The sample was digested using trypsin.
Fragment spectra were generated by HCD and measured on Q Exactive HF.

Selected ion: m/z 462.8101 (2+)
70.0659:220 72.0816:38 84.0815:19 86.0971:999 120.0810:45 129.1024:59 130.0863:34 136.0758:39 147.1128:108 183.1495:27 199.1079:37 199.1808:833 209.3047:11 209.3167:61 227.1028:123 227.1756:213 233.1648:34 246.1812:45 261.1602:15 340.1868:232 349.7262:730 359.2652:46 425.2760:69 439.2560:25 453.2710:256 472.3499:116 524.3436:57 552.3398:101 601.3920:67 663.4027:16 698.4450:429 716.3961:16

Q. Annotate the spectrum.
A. 147.1128 [y1]; 246.1812 [y2]; 359.2652 [y3]; 472.3499 [y4]; 601.3920 [y5]; 698.4450 [y6]; 349.7262 [y6 2+]; 227.1756 [b2]; 453.2710 [b4]; 129.1024 [y1-H2O]; 130.0863 [y1-NH3]; 199.1808 [a2]; 425.2760 [a4]; 199.1079 [internal-PE-CO]; 227.1028 [internal-PE]; 340.1868 [internal-LPE]; 552.3398 [internal-PELLV]; 70.0659 [imm(P)]; 72.0816 [imm(V)]; 84.0815 [imm(K-NH3)]; 86.0971 [imm(L/I)]

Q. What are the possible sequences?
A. LLPELLVK (confident)